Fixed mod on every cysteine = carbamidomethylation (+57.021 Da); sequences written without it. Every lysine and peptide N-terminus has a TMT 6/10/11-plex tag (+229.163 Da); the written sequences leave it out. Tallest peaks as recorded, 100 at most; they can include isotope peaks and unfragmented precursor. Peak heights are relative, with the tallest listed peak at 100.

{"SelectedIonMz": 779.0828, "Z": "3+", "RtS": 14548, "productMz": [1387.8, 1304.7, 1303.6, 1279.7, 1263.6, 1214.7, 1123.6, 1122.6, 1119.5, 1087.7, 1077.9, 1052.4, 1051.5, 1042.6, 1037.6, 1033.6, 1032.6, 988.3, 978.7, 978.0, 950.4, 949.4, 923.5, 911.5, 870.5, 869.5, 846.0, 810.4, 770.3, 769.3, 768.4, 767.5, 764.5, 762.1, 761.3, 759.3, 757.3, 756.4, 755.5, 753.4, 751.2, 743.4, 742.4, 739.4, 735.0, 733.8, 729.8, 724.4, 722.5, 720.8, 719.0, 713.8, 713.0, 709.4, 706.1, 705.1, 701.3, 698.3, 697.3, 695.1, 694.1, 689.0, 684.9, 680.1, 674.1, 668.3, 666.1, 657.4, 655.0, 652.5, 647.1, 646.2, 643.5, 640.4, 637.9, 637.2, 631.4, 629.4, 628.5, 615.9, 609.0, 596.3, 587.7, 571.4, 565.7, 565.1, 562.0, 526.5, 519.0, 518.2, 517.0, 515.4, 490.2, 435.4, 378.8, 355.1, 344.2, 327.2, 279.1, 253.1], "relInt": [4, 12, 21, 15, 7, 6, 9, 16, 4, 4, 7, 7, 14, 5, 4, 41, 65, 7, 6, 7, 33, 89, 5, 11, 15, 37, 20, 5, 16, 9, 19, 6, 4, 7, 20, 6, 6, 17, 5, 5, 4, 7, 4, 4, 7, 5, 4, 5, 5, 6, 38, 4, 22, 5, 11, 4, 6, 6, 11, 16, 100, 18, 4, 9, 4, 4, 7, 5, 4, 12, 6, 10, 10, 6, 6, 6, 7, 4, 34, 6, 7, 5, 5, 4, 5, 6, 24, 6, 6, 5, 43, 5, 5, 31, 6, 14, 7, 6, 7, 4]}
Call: NLVTVLYPSGIPDDQLQAY
How sure: 0.90
Runners-up: -
PTMs: only the fixed ones
Monoisotopic mass: 2334.2310 Da
Precursor error: -1.9 ppm
Explained intensity: 46%
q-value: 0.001
Termini: one end was not made by the enzyme
Matched peaks:
253.1  y(2)
949.4  y(8)
1119.5  y(10)
1303.6  y(12)
344.2  b(1)
657.4  b(4)
756.4  b(5)
869.5  b(6)
435.4  b(6)^2
1032.6  b(7)
517.0  b(7)^2
694.1  b(11)^2
640.4  b(4)-NH3
628.5  b(10)-H2O^2
757.3  b(5) 13C
870.5  b(6) 13C
950.4  y(8) 13C
1033.6  b(7) 13C
1304.7  y(12) 13C

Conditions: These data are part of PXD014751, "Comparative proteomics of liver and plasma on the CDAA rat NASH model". This sample is of Rattus norvegicus origin. Recorded for this sample: strain: Han Wistar (RjHan:WI); time: 12 weeks on diet; diet: CDAA and CSAA animals mixed in one TMT plex. Enzyme used for proteolysis: trypsin. Fragmentation was carried out by CID, with Orbitrap Fusion Lumos as the instrument. MS2 resolution: low (0.5 m/z tolerance).